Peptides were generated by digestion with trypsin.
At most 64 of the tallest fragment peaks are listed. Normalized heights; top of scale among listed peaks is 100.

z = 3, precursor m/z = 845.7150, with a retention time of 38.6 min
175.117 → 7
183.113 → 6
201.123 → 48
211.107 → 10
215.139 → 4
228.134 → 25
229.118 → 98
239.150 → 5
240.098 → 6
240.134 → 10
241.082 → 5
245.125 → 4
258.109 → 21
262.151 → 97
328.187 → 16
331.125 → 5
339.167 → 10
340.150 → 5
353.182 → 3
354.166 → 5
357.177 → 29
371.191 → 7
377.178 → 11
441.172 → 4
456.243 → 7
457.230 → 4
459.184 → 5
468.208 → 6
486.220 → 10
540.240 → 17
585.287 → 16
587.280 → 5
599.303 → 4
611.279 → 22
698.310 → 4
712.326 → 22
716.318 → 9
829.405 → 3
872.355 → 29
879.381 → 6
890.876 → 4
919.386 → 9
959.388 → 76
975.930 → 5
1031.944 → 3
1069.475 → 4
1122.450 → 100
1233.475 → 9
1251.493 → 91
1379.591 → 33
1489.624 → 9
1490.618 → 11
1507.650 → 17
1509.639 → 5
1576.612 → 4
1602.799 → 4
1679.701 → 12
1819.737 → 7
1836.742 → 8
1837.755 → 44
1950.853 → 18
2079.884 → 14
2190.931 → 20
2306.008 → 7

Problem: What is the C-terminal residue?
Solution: The residue is arginine (R).

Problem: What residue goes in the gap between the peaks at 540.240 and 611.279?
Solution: The observed gap, 71.039, agrees with the residue mass of alanine (A), 71.037.

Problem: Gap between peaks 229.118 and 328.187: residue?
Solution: The distance between the peaks is 99.069, which fits the residue mass of valine (V), 99.068.

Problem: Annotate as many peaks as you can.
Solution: {"175.12": "y1", "262.15": "y2", "377.18": "y3", "540.24": "y4", "611.28": "y5", "712.33": "y6", "872.36": "y7", "959.39": "y8", "1122.45": "y9", "1251.49": "y10", "1379.59": "y11", "1507.65": "y12", "1679.70": "y14", "890.88": "y15++", "1837.76": "y16", "919.39": "y16++", "1950.85": "y17", "975.93": "y17++", "2079.88": "y18", "229.12": "b2", "328.19": "b3", "456.24": "b4", "585.29": "b5", "245.13": "y2-NH3", "1233.48": "y10-H2O", "1489.62": "y12-H2O", "1490.62": "y12-NH3", "1031.94": "y18-NH3++", "2190.93": "y19-NH3", "211.11": "b2-H2O", "201.12": "a2", "228.13": "VQ internal", "240.10": "QE-H2O internal", "258.11": "QE internal", "331.13": "GTGD internal", "339.17": "EVQ-H2O internal", "353.18": "QEI-H2O internal", "357.18": "EVQ internal", "371.19": "QEI internal", "486.22": "EVQE internal"}

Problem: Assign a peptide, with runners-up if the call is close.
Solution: VEVQEIGTGDQKEYSC[Carbamidomethyl]TAYDSR
Confidence: 0.99

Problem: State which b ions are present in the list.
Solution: b2, b3, b4 and b5.

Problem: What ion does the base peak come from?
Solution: You are looking at y9 at m/z 1122.450, which corresponds to the last 9 residues (YSCTAYDSR), charge 1+.